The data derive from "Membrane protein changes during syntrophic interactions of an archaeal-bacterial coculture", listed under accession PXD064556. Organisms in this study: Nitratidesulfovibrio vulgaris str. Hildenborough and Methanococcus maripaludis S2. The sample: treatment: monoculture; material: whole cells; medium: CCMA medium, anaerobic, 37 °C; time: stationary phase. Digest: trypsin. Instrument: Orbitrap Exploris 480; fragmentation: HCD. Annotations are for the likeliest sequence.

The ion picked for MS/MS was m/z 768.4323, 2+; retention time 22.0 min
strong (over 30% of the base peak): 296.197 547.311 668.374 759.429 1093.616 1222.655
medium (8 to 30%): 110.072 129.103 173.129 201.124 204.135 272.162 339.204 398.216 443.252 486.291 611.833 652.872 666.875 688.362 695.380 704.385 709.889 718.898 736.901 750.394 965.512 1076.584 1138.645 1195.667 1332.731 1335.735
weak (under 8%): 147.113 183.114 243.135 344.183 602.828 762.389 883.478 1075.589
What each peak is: [(147.113, "y1"), (204.135, "y2"), (398.216, "y4"), (883.478, "y8"), (1093.616, "y10"), (547.311, "y10^2"), (1222.655, "y11"), (611.833, "y11^2"), (1335.735, "y12"), (668.374, "y12^2"), (718.898, "y13^2"), (201.124, "b2"), (443.252, "b4"), (1138.645, "b10"), (1195.667, "b11"), (1332.731, "b12"), (666.875, "b12^2"), (695.380, "b13^2"), (129.103, "y1-H2O"), (1076.584, "y10-NH3"), (602.828, "y11-H2O^2"), (709.889, "y13-H2O^2"), (183.114, "b2-H2O"), (296.197, "b3-H2O"), (173.129, "a2"), (759.429, "p-H2O^2"), (243.135, "int IE"), (344.183, "int TIE"), (110.072, "imm(H)")]
Hits:
* VTIEPLSRLEGHGK 99%
Molecular formula: C67H114N20O21 | Theoretical neutral mass: 1534.8467 Da | Explained intensity: 85% | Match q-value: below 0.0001 | Taxon: Methanococcus maripaludis | Precursor neutral mass: 1534.850 Da | Order not shown by the fragments: P5-L6, S7-E10